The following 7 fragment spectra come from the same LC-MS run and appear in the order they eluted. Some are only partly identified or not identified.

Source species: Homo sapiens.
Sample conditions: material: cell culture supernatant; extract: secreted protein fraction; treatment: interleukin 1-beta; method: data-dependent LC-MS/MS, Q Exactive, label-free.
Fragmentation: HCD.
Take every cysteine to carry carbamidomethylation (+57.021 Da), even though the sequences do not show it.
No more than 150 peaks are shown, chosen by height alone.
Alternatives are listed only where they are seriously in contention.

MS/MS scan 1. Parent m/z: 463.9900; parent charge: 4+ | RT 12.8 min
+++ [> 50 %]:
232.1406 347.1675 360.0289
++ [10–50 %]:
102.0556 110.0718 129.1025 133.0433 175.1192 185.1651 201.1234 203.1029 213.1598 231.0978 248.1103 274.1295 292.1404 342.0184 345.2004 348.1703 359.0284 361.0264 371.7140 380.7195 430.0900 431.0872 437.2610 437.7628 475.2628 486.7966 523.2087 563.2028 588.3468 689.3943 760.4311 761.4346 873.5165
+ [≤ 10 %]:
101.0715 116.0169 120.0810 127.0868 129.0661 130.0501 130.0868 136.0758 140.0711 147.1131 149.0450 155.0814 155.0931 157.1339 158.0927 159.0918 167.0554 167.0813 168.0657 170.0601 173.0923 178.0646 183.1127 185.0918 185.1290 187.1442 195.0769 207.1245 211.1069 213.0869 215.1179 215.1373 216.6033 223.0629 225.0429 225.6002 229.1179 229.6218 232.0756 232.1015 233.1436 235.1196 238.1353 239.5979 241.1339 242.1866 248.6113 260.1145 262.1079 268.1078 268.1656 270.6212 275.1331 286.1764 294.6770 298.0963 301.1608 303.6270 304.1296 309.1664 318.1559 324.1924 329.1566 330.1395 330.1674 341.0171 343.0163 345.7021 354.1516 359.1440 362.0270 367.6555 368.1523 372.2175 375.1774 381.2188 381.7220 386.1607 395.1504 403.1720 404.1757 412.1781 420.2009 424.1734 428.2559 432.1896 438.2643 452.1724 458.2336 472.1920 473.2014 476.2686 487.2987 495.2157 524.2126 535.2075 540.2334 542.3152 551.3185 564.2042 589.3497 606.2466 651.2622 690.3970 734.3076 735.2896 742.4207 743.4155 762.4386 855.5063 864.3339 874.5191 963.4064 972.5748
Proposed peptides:
1. GPHCAQTEVIATLKN(+0.98)GR [confident, 99%]
Precursor error: +2.6 ppm; Protein: Growth-regulated alpha protein (CXCL1, P09341)
Ion assignments: 175.12 = y1; 232.14 = y2; 347.17 = y3; 475.26 = y4; 238.14 = y4(2+); 159.09 = y4(3+); 588.35 = y5; 294.68 = y5(2+); 689.39 = y6; 345.20 = y6(2+); 760.43 = y7; 380.72 = y7(2+); 873.52 = y8; 437.26 = y8(2+); 486.80 = y9(2+); 551.32 = y10(2+); 155.08 = b2; 292.14 = b3; 452.17 = b4; 523.21 = b5; 262.11 = b5(2+); 651.26 = b6; 158.09 = y1-17; 329.16 = y3-18; 330.14 = y3-17; 458.23 = y4-17; 742.42 = y7-18; 371.71 = y7-18(2+); 855.51 = y8-18; 428.26 = y8-18(2+); 542.32 = y10-18(2+); 274.13 = b3-18; 734.31 = b7-18; 735.29 = b7-17; 367.66 = b7-18(2+); 864.33 = b8-17; 963.41 = b9-17; 127.09 = a2; 424.17 = a4; 495.22 = a5; 157.13 = int. IA-28; 173.09 = int. AT; 185.13 = int. IA; 185.17 = int. VI-28; 187.14 = int. TL-28; 201.12 = int. EV-28; 203.10 = int. TE-28; 207.12 = int. PH-28; 211.11 = int. EV-18; 213.09 = int. TE-18; 213.16 = int. VI; 215.14 = int. TL; 229.12 = int. EV; 231.10 = int. TE; 232.08 = int. CA; 235.12 = int. PH; 242.19 = int. LK; 268.17 = int. IAT-18; 286.18 = int. IAT; 298.10 = int. HC; 330.17 = int. TEV; 395.15 = int. PHC; 101.07 = Imm-Q; 102.06 = Imm-E; 110.07 = Imm-H; 133.04 = Imm-C(cam); 232.10 = int. TE isotope; 233.14 = y2 isotope; 275.13 = b3-18 isotope; 345.70 = y6(2+) isotope; 348.17 = y3 isotope; 372.22 = y7-18(2+) isotope; 381.22 = y7(2+) isotope; 381.72 = y7(2+) 2nd isotope; 437.76 = y8(2+) isotope; 438.26 = y8(2+) 2nd isotope; 476.27 = y4 isotope; 487.30 = y9(2+) isotope; 524.21 = b5 isotope; 589.35 = y5 isotope; 690.40 = y6 isotope; 761.43 = y7 isotope; 762.44 = y7 2nd isotope; 874.52 = y8 isotope

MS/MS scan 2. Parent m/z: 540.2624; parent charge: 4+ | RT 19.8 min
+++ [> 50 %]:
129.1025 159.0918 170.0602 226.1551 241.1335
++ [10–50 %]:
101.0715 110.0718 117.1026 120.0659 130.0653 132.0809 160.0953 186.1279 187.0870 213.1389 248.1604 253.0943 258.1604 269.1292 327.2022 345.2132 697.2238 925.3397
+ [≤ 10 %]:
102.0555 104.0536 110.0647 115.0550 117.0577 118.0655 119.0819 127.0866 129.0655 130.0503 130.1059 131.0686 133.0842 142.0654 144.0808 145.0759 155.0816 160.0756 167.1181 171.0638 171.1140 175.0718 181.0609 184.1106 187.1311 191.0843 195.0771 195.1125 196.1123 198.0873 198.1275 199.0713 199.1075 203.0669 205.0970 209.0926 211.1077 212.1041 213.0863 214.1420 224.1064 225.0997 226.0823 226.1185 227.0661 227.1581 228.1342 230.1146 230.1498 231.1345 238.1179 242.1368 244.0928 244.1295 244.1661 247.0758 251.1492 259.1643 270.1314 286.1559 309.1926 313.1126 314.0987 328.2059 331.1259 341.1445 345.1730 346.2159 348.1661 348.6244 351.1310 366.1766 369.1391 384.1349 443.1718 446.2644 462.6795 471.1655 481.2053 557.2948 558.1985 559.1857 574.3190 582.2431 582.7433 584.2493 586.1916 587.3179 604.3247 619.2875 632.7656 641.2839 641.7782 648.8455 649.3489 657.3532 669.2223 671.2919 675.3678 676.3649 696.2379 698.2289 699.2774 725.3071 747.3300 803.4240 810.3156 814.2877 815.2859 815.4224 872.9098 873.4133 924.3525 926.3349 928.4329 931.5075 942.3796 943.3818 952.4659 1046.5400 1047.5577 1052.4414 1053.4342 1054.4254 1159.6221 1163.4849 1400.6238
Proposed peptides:
1. WVQDSMDHLDKQTQTPKT [confident, 99%]
Precursor error: +2.0 ppm; Protein: C-C motif chemokine 2 (CCL2, P13500)
Ion assignments: 120.07 = y1; 248.16 = y2; 345.21 = y3; 446.26 = y4; 574.32 = y5; 675.37 = y6; 803.42 = y7; 931.51 = y8; 1046.54 = y9; 1159.62 = y10; 648.85 = y11(2+); 872.91 = y15(2+); 286.16 = b2; 102.06 = y1-18; 230.15 = y2-18; 231.13 = y2-17; 327.20 = y3-18; 557.29 = y5-17; 657.35 = y6-18; 928.43 = y16-17(2+); 258.16 = a2; 313.11 = int. QDS-18; 331.13 = int. QDS; 366.18 = int. DHL; 384.13 = int. MDH; 471.17 = int. SMDH; 481.21 = int. DHLD; 101.07 = Imm-Q; 104.05 = Imm-M; 110.07 = Imm-H; 159.09 = Imm-W; 160.10 = Imm-W isotope; 259.16 = a2 isotope; 328.21 = y3-18 isotope; 346.22 = y3 isotope; 649.35 = y11(2+) isotope; 676.36 = y6 isotope

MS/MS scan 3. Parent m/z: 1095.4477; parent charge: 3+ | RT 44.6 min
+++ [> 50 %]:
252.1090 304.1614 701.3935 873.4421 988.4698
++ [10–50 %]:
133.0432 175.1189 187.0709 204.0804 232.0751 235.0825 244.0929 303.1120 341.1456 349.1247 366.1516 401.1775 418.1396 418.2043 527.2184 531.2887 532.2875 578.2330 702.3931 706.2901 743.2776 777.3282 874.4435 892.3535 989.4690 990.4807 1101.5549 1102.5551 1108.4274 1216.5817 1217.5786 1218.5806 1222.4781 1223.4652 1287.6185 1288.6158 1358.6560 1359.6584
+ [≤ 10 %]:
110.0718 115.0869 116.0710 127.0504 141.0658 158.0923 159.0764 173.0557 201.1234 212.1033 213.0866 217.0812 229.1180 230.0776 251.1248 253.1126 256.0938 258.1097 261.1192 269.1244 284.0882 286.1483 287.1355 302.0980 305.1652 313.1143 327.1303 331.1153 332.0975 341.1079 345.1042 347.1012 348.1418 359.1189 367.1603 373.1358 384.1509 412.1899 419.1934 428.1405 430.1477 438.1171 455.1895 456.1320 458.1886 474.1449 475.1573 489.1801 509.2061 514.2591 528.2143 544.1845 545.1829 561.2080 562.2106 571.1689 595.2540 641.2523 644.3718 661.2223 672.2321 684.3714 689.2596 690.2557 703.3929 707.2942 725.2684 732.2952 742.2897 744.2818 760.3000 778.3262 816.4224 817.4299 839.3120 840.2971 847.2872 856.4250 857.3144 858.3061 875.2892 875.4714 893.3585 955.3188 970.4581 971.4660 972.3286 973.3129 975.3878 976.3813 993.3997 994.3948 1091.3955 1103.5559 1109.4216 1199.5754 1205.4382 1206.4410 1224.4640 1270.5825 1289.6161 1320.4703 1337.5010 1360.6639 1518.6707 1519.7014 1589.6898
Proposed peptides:
1. NHNPDQADTDNN(+0.98)GEGDACAADIDGDGILNER [fairly confident, 90%]
2. NHNPDQADTDN(+0.98)NGEGDACAADIDGDGILNER [doubtful, 10%]
Precursor error: +0.6 ppm; Protein: Thrombospondin-1 (THBS1, P07996)
Ion assignments under the best match: 175.12 = y1; 304.16 = y2; 418.20 = y3; 531.29 = y4; 644.37 = y5; 701.39 = y6; 816.42 = y7; 873.44 = y8; 988.47 = y9; 1101.55 = y10; 1216.58 = y11; 1287.62 = y12; 1358.66 = y13; 252.11 = b2; 366.15 = b3; 578.23 = b5; 706.29 = b6; 777.33 = b7; 892.35 = b8; 993.40 = b9; 1108.43 = b10; 1222.48 = b11; 1337.50 = b12; 158.09 = y1-17; 286.15 = y2-18; 287.14 = y2-17; 401.18 = y3-17; 514.26 = y4-17; 684.37 = y6-17; 970.46 = y9-18; 1270.58 = y12-17; 235.08 = b2-17; 348.14 = b3-18; 349.12 = b3-17; 561.21 = b5-17; 689.26 = b6-17; 760.30 = b7-17; 975.39 = b9-18; 976.38 = b9-17; 1091.40 = b10-17; 1205.44 = b11-17; 1320.47 = b12-17; 839.31 = b16-18(2+); 159.08 = int. AD-28; 173.06 = int. N(+0.98)G; 187.07 = int. AD; 201.12 = int. DI-28; 204.08 = int. AC-28; 212.10 = int. NP; 213.09 = int. PD; 217.08 = int. DT; 229.12 = int. DI; 230.08 = int. DN; 232.08 = int. AC; 244.09 = int. DQ; 258.11 = int. AAD; 284.09 = int. N(+0.98)GE-18; 302.10 = int. N(+0.98)GE; 303.11 = int. ACA; 327.13 = int. NPD; 341.15 = int. PDQ; 345.10 = int. DNN(+0.98); 347.10 = int. DAC; 359.12 = int. N(+0.98)GEG; 373.14 = int. EGDA; 418.14 = int. DACA; 455.19 = int. NPDQ; 110.07 = Imm-H; 133.04 = Imm-C(cam); 253.11 = b2 isotope; 305.17 = y2 isotope; 532.29 = y4 isotope; 562.21 = b5-17 isotope; 702.39 = y6 isotope; 703.39 = y6 2nd isotope; 707.29 = b6 isotope; 778.33 = b7 isotope; 817.43 = y7 isotope; 874.44 = y8 isotope; 893.36 = b8 isotope; 971.47 = y9-18 isotope; 989.47 = y9 isotope; 990.48 = y9 2nd isotope; 994.39 = b9 isotope; 1102.56 = y10 isotope; 1103.56 = y10 2nd isotope; 1109.42 = b10 isotope; 1206.44 = b11-17 isotope; 1217.58 = y11 isotope; 1218.58 = y11 2nd isotope; 1288.62 = y12 isotope; 1289.62 = y12 2nd isotope; 1359.66 = y13 isotope; 1360.66 = y13 2nd isotope

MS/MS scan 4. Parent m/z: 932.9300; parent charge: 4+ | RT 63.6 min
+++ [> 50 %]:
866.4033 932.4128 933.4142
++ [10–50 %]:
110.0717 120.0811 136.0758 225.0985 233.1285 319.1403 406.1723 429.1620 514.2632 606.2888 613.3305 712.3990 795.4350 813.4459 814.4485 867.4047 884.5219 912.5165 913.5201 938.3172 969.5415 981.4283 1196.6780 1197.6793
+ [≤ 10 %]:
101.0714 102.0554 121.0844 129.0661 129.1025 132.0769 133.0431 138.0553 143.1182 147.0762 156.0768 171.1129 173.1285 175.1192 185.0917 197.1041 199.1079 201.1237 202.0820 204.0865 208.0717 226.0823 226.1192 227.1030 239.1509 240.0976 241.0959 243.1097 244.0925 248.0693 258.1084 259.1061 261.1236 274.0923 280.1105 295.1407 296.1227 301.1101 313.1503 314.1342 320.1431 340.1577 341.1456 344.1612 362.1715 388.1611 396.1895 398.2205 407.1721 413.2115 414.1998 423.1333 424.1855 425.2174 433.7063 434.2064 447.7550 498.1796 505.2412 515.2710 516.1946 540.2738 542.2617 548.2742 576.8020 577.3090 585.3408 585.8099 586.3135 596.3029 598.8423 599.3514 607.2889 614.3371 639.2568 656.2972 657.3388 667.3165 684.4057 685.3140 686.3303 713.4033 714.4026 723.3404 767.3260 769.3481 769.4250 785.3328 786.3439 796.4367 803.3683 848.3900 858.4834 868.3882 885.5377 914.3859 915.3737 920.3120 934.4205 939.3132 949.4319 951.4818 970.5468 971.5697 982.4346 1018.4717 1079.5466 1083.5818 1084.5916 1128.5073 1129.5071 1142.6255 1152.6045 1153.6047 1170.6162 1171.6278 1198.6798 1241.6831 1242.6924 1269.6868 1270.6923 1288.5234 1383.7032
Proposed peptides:
1. VREEVVTVGNSVNEGLNQPTDDSCFDPYTVSHY selected as M+1 [fairly confident, 85%]
Protein: Fibronectin (FN1, P02751)
Ion assignments: 319.14 = y2; 406.17 = y3; 505.24 = y4; 606.29 = y5; 769.35 = y6; 866.40 = y7; 433.71 = y7(2+); 981.43 = y8; 1128.51 = y9; 1288.52 = y10; 514.26 = b4; 613.33 = b5; 712.40 = b6; 813.45 = b7; 912.52 = b8; 969.54 = b9; 1083.58 = b10; 1170.62 = b11; 585.81 = b11(2+); 1269.69 = b12; 388.16 = y3-18; 848.39 = y7-18; 239.15 = b2-17; 120.08 = b2-17(2+); 596.30 = b5-17; 795.44 = b7-18; 398.22 = b7-18(2+); 447.76 = b8-18(2+); 1152.60 = b11-18; 576.80 = b11-18(2+); 684.41 = a6; 884.52 = a8; 1241.68 = a12; 143.12 = int. GL-28; 171.11 = int. GL; 173.13 = int. VT-28; 197.10 = int. SH-28; 199.11 = int. PT; 201.12 = int. VT; 202.08 = int. NS; 225.10 = int. SH; 226.08 = int. NE-18; 226.12 = int. QP; 233.13 = int. PY-28; 243.11 = int. NQ; 244.09 = int. NE; 248.07 = int. SC; 259.11 = int. GNS; 261.12 = int. PY; 296.12 = int. PTD-18; 314.13 = int. PTD; 344.16 = int. PYT-18; 362.17 = int. PYT; 413.21 = int. GLNQ; 414.20 = int. NEGL; 423.13 = int. CFD; 425.22 = int. TVSH; 429.16 = int. PTDD; 516.19 = int. PTDDS; 548.27 = int. PYTVS; 101.07 = Imm-Q; 102.06 = Imm-E; 110.07 = Imm-H; 133.04 = Imm-C(cam); 136.08 = Imm-Y; 320.14 = y2 isotope; 407.17 = y3 isotope; 434.21 = y7(2+) isotope; 515.27 = b4 isotope; 577.31 = b11-18(2+) isotope; 586.31 = b11(2+) isotope; 607.29 = y5 isotope; 614.34 = b5 isotope; 713.40 = b6 isotope; 714.40 = b6 2nd isotope; 796.44 = b7-18 isotope; 814.45 = b7 isotope; 867.40 = y7 isotope; 913.52 = b8 isotope; 970.55 = b9 isotope; 982.43 = y8 isotope; 1084.59 = b10 isotope; 1129.51 = y9 isotope; 1153.60 = b11-18 isotope; 1171.63 = b11 isotope; 1242.69 = a12 isotope; 1270.69 = b12 isotope

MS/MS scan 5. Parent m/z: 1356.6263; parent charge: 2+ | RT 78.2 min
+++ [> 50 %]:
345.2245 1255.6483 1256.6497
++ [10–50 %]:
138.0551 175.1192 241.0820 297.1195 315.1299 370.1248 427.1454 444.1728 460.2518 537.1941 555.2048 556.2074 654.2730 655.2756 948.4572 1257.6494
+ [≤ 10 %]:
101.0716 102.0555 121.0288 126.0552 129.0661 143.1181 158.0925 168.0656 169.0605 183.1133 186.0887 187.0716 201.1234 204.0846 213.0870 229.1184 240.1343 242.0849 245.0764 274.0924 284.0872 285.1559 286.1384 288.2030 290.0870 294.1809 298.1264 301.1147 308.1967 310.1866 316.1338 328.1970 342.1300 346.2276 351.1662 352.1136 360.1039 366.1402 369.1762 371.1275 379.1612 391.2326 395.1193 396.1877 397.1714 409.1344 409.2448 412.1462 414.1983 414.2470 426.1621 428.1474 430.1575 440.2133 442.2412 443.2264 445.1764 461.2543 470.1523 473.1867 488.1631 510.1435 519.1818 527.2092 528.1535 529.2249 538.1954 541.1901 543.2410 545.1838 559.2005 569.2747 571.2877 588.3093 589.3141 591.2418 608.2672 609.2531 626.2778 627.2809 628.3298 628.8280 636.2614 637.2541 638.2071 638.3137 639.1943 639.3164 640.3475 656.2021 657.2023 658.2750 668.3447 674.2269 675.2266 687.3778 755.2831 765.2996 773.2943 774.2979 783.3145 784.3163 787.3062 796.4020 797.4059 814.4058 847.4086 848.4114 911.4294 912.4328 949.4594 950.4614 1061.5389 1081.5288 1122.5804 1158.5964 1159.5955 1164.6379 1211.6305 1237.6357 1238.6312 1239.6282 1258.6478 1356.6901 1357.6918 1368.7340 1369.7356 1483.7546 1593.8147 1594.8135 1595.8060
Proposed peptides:
1. QEEGQVEGQDEDIPPITCVQN(+0.98)GLR [confident, 99%]
Precursor error: +1.3 ppm; Protein: Collagen alpha-1(I) chain (COL1A1, P02452)
Ion assignments: 175.12 = y1; 288.20 = y2; 345.22 = y3; 460.25 = y4; 588.31 = y5; 687.38 = y6; 847.41 = y7; 948.46 = y8; 1061.54 = y9; 1158.60 = y10; 1255.65 = y11; 1368.73 = y12; 1483.75 = y13; 444.17 = b4; 158.09 = y1-17; 328.20 = y3-17; 442.24 = y4-18; 443.23 = y4-17; 571.29 = y5-17; 1237.64 = y11-18; 1238.63 = y11-17; 241.08 = b2-17; 370.12 = b3-17; 426.16 = b4-18; 427.15 = b4-17; 555.20 = b5-17; 654.27 = b6-17; 783.31 = b7-17; 101.07 = a1; 169.06 = int. EG-18; 186.09 = int. GQ; 187.07 = int. EG; 201.12 = int. VE-28; 229.12 = int. VE; 245.08 = int. DE; 285.16 = int. GQV; 286.14 = int. VEG; 297.12 = int. EGQ-18; 301.11 = int. GQD; 308.20 = int. IPP; 315.13 = int. EGQ; 360.10 = int. DED; 409.24 = int. PPIT; 414.20 = int. EGQV; 430.16 = int. EGQD; 473.19 = int. DEDI; 488.16 = int. QDED; 569.27 = int. PPITC; 668.34 = int. PPITCV; 102.06 = Imm-E; 242.08 = b2-17 isotope; 316.13 = int. EGQ isotope; 346.23 = y3 isotope; 371.13 = b3-17 isotope; 428.15 = b4-17 isotope; 445.18 = b4 isotope; 461.25 = y4 isotope; 556.21 = b5-17 isotope; 589.31 = y5 isotope; 655.28 = b6-17 isotope; 784.32 = b7-17 isotope; 848.41 = y7 isotope; 949.46 = y8 isotope; 950.46 = y8 2nd isotope; 1159.60 = y10 isotope; 1239.63 = y11-17 isotope; 1256.65 = y11 isotope; 1257.65 = y11 2nd isotope; 1258.65 = y11 3rd isotope; 1369.74 = y12 isotope

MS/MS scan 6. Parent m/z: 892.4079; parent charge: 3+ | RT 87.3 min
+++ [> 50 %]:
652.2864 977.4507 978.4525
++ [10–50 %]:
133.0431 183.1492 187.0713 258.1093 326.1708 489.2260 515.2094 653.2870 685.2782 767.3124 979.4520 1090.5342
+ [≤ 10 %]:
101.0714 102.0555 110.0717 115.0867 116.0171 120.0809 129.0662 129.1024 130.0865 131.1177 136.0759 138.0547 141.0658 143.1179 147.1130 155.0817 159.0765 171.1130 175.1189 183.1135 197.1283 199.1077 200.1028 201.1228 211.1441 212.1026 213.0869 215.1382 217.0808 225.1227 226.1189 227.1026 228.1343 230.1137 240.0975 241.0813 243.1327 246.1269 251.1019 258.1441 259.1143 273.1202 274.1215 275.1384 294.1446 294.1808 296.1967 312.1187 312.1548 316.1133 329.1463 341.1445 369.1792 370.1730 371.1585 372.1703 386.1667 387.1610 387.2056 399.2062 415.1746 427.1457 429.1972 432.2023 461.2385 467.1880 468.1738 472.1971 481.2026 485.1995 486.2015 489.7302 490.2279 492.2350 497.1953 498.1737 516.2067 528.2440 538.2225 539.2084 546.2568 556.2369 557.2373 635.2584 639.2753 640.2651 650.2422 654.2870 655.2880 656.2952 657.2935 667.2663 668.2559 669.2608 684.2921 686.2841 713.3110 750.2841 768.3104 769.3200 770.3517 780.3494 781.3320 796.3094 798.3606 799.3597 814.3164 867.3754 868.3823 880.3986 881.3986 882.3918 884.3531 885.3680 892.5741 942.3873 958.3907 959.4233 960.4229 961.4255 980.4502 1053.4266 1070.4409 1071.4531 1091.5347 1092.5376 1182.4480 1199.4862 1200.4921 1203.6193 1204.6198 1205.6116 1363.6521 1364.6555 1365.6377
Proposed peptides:
1. DAAQEPTGN(+0.98)NAEICLLPLDYGPCR [tentative, 50%]
2. DAAQEPTGNN(+0.98)AEICLLPLDYGPCR [tentative, 50%]
Protein: Tissue factor pathway inhibitor 2 (TFPI2, P48307)
Ion assignments under the best match: 175.12 = y1; 432.20 = y3; 489.23 = y4; 652.29 = y5; 767.31 = y6; 880.40 = y7; 977.45 = y8; 1090.53 = y9; 1203.62 = y10; 1363.65 = y11; 187.07 = b2; 258.11 = b3; 386.17 = b4; 515.21 = b5; 713.31 = b7; 1070.44 = b11; 1199.49 = b12; 415.17 = y3-17; 472.20 = y4-17; 635.26 = y5-17; 750.28 = y6-17; 960.42 = y8-17; 240.10 = b3-18; 497.20 = b5-18; 1182.45 = b12-17; 159.08 = a2; 230.11 = a3; 155.08 = int. GP; 171.11 = int. PT-28; 183.15 = int. LP-28; 199.11 = int. PT; 200.10 = int. AQ; 211.14 = int. LP; 215.14 = int. EI-28; 225.12 = int. EI-18; 227.10 = int. EP; 243.13 = int. EI; 246.13 = int. IC-28; 274.12 = int. IC; 326.17 = int. PLD; 329.15 = int. AQE; 371.16 = int. PTGN(+0.98); 387.21 = int. ICL; 485.20 = int. PTGN(+0.98)N; 546.26 = int. PLDYG; 556.24 = int. PTGN(+0.98)NA; 101.07 = Imm-Q; 102.06 = Imm-E; 133.04 = Imm-C(cam); 136.08 = Imm-Y; 259.11 = b3 isotope; 486.20 = int. PTGN(+0.98)N isotope; 490.23 = y4 isotope; 557.24 = int. PTGN(+0.98)NA isotope; 653.29 = y5 isotope; 654.29 = y5 2nd isotope; 655.29 = y5 3rd isotope; 768.31 = y6 isotope; 769.32 = y6 2nd isotope; 881.40 = y7 isotope; 961.43 = y8-17 isotope; 978.45 = y8 isotope; 979.45 = y8 2nd isotope; 980.45 = y8 3rd isotope; 1071.45 = b11 isotope; 1091.53 = y9 isotope; 1092.54 = y9 2nd isotope; 1200.49 = b12 isotope; 1204.62 = y10 isotope; 1364.66 = y11 isotope

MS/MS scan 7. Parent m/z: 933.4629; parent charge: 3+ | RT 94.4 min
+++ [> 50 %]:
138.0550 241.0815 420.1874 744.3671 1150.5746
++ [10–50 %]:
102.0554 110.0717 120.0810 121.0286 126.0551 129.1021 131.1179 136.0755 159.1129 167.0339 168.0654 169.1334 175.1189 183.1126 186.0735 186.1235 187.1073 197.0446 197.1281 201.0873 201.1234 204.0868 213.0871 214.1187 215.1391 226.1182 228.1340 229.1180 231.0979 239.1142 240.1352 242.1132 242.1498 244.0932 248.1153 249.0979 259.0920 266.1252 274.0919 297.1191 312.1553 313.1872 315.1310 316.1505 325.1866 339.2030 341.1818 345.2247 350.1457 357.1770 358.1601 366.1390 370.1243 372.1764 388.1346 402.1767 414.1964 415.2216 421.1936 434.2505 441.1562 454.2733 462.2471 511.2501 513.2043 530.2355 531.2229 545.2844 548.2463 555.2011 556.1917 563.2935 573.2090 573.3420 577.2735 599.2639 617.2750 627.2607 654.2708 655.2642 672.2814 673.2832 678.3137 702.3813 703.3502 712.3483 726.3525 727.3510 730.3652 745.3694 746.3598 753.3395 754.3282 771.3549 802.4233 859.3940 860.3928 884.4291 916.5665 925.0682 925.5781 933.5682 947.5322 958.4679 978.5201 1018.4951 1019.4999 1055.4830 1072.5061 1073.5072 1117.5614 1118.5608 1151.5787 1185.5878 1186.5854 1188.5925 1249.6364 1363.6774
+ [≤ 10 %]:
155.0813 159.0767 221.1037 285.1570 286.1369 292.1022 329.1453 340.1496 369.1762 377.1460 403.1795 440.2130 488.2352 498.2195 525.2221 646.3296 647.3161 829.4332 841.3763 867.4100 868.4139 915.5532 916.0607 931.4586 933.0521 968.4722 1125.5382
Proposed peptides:
1. EEEANVVLTGTVEEILNVDPVQHTY [confident, 99%]
Precursor error: +0.4 ppm; Protein: Agrin (AGRN, O00468)
Ion assignments: 420.19 = y3; 548.25 = y4; 647.32 = y5; 744.37 = y6; 859.39 = y7; 958.47 = y8; 1072.51 = y9; 1185.59 = y10; 259.09 = b2; 388.13 = b3; 573.21 = b5; 672.28 = b6; 771.35 = b7; 884.43 = b8; 402.18 = y3-18; 530.24 = y4-18; 531.22 = y4-17; 726.35 = y6-18; 841.38 = y7-18; 1055.48 = y9-17; 241.08 = b2-18; 370.12 = b3-18; 555.20 = b5-18; 556.19 = b5-17; 654.27 = b6-18; 753.34 = b7-18; 754.33 = b7-17; 867.41 = b8-17; 1125.54 = b11-18; 102.06 = a1; 231.10 = a2; 159.08 = int. TG; 169.13 = int. PV-28; 183.11 = int. TV-18; 186.12 = int. NV-28; 197.13 = int. PV; 201.09 = int. EA; 201.12 = int. TV; 213.09 = int. DP; 214.12 = int. NV; 215.14 = int. LT; 221.10 = int. HT-18; 228.13 = int. LN; 229.12 = int. VE; 239.11 = int. HT; 266.13 = int. QH; 285.16 = int. ANV; 297.12 = int. EAN-18; 312.16 = int. VDP; 313.19 = int. NVV; 315.13 = int. EAN; 325.19 = int. PVQ; 329.15 = int. NVD; 340.15 = int. VEE-18; 358.16 = int. VEE; 372.18 = int. EEI; 414.20 = int. EANV; 440.21 = int. DPVQ; 462.25 = int. PVQH; 563.29 = int. PVQHT; 110.07 = Imm-H; 136.08 = Imm-Y; 403.18 = y3-18 isotope; 421.19 = y3 isotope; 673.28 = b6 isotope; 727.35 = y6-18 isotope; 745.37 = y6 isotope; 860.39 = y7 isotope; 1073.51 = y9 isotope; 1186.59 = y10 isotope